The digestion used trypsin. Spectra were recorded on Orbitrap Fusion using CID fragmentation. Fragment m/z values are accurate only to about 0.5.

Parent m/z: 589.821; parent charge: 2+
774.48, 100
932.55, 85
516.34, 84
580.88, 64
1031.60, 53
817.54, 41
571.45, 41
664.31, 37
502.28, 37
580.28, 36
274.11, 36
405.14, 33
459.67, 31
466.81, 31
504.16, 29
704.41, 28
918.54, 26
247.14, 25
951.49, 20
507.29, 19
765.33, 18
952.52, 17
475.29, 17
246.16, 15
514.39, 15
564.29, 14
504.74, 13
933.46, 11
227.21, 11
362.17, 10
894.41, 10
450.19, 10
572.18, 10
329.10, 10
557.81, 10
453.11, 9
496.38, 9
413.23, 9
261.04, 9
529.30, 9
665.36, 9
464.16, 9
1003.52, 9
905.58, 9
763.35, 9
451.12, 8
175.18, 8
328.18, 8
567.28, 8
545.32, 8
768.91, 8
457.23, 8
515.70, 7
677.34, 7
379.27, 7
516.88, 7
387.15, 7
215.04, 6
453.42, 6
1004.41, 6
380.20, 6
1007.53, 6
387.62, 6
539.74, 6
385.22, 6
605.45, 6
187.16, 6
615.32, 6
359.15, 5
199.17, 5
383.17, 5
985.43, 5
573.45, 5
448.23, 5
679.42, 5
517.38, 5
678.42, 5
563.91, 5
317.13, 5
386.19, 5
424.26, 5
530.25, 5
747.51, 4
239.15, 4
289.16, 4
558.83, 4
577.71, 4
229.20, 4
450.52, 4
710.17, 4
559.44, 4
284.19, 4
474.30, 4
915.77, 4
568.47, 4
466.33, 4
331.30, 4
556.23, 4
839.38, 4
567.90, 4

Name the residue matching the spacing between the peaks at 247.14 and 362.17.
With a residue mass of 115.03, aspartate (D) matches the gap of 115.03.

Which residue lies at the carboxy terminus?
E, glutamate.

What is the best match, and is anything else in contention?
LIHSGPVLDVE
Conf.: 0.99

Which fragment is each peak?
y2 at 247.14, y3 at 362.17, y4 at 475.29, y9 at 952.52, b2 at 227.21, b6 at 605.45, b7 at 704.41, b8 at 817.54, b9 at 932.55, b9 2+ at 466.81, b10 at 1031.60, b10 2+ at 516.34, y4-H2O at 457.23, y5-H2O at 556.23, a2 at 199.17, parent-H2O 2+ at 580.88, b9 isotope at 933.46

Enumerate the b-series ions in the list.
b2, b6, b7, b8, b9 and b10.

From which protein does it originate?
Intraflagellar transport protein 27 homolog (AB1Y20_015206, A0AB34K046), residues 171 to 181.

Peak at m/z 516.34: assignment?
The ion at m/z 516.34 is b10 2+, corresponding to the first 10 residues (LIHSGPVLDV), charge 2+.